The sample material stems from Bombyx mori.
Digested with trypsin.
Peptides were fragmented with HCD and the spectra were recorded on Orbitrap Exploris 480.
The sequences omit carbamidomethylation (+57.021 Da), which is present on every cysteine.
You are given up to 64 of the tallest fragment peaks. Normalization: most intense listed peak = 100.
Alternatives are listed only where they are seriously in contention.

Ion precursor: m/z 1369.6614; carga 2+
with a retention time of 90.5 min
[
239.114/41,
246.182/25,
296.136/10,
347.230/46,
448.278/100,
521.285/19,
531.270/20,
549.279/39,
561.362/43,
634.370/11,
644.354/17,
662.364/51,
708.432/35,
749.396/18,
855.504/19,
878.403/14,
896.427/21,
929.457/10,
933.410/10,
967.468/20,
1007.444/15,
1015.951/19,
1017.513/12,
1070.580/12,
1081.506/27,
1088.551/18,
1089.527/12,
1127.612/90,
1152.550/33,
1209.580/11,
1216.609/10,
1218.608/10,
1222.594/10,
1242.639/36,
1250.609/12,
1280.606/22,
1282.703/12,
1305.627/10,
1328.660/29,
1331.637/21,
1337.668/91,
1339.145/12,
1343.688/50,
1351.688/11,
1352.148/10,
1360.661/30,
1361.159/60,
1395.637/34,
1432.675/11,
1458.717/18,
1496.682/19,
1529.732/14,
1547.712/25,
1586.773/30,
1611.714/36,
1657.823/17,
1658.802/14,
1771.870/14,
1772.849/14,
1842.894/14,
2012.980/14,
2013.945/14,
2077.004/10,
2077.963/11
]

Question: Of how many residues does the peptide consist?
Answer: The peptide is 27 residues long.

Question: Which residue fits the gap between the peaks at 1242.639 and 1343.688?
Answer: The distance between the peaks is 101.049, which fits the residue mass of threonine (T), 101.048.

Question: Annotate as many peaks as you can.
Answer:
y2 +VK: 246.182
y3 +T: 347.230
y4 +T: 448.278
y5 +I: 561.362
y6 +F: 708.432
y7 +F: 855.504
y10 +GSQ: 1127.612
y11 +N(deam): 1242.639
y12 +T: 1343.688
y13 +D: 1458.717
y15 +GA: 1586.773
y16 +A: 1657.823
y18 +AN: 1842.894
y25(2+): 1250.609
b2 +HT: 239.114
b3 +G: 296.136
b6 +PGV: 549.279
b7 +L: 662.364
b8 +S: 749.396
b9 +M(ox): 896.427
b10 +A: 967.468
b11 +N: 1081.506
b12 +A: 1152.550
b13 +G: 1209.580
b14 +A: 1280.606
b15 +D: 1395.637
b16 +T: 1496.682
b17 +N(deam): 1611.714
b21(2+): 1015.951
y25-64(2+): 1218.608
b6-18: 531.270
b7-18: 644.354
b11-64: 1017.513
b12-64: 1088.551
b14-64: 1216.609
b15-64: 1331.637
b17-64: 1547.712
b20-18(2+): 933.410
b21-17(2+): 1007.444
a6: 521.285
a7: 634.370
precursor-64(2+): 1337.668
precursor-18(2+): 1360.661
precursor-17(2+): 1361.159

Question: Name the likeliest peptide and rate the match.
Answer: HTGPGVLSM(ox)ANAGADTN(deam)GSQFFITTVK [very high]

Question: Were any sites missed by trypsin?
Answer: None were missed.

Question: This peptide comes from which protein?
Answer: Peptidyl-prolyl cis-trans isomerase (Q5CCL3), residues 92 to 118.

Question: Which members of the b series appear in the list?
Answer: b2, b3, b6, b7, b8, b9, b10, b11, b12, b13, b14, b15, b16, b17 and b21.

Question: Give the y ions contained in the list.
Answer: y2, y3, y4, y5, y6, y7, y10, y11, y12, y13, y15, y16, y18 and y25.